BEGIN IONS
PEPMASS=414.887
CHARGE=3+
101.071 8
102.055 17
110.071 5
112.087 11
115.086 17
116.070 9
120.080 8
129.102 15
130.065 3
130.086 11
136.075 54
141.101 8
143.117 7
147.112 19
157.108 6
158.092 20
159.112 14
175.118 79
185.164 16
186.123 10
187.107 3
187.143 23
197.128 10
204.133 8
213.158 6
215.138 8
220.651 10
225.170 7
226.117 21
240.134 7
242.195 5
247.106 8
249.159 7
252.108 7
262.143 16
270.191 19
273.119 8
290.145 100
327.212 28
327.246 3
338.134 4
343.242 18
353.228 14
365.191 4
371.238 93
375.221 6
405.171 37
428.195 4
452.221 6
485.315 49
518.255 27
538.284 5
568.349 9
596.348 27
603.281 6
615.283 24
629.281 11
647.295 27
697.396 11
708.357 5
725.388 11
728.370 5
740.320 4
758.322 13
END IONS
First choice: RLTPQEIDDR (prob. 0.99)
Modified residues: none
Molecular formula: C51H87N17O19
Share of listed intensity explained: 60%
Bond coverage: 7 of 9
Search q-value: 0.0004
Measured neutral mass: 1241.639 Da
Fragment annotation:
imm. Q: 101.071
imm. E: 102.055
imm. R-17: 112.087
y1-18: 157.108
y1-17: 158.092
y1: 175.118
b3(2+): 186.123
internal LT-28: 187.143
internal LT-18: 197.128
internal LT: 215.138
internal PQ: 226.117
a2: 242.195
b2: 270.191
y2-17: 273.119
y2: 290.145
a3: 343.242
b3-18: 353.228
b3: 371.238
y3: 405.171
y7-17(2+): 428.195
y4: 518.255
b5: 596.348
y5-18: 629.281
y5: 647.295
a6: 697.396
b6-17: 708.357
b6: 725.388
y6-17: 758.322

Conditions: The sample was prepared from Saccharomycopsis capsularis. The sample: strain: CBS5638; material: cells; treatment: sporulation; time: 24 days; medium: YM agar. The protease used was trypsin. MS/MS acquired on Q Exactive. Fragments with a clear isotope pattern were recalculated as singly charged ions.